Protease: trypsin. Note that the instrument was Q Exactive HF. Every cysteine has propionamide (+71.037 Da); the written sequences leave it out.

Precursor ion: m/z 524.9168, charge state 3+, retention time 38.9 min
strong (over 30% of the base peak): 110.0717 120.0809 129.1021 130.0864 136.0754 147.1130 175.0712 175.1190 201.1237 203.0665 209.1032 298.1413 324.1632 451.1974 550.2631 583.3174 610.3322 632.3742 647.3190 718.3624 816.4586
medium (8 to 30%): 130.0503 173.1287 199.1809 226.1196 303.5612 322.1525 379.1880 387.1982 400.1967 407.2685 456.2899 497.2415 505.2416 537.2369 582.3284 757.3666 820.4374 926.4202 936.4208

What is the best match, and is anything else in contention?
DSLLAHSSDPVEM[Oxidation]R, firm

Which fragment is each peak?
175.12 → y1
322.15 → y2
451.20 → y3
550.26 → y4
647.32 → y5
324.16 → y5^2+
537.24 → y9^2+
203.07 → b2
926.42 → b9
387.20 → y3-CH4SO
583.32 → y5-CH4SO
505.24 → y9-CH4SO^2+
298.14 → b3-H2O
175.07 → a2
110.07 → imm. H
Probable co-eluting peptide: NREPLM[Oxidation]PSPQFIK (3+), giving y1 147.11, b3 400.20, y3 407.27, b5 610.33, y5 632.37, b6 757.37, y7 816.46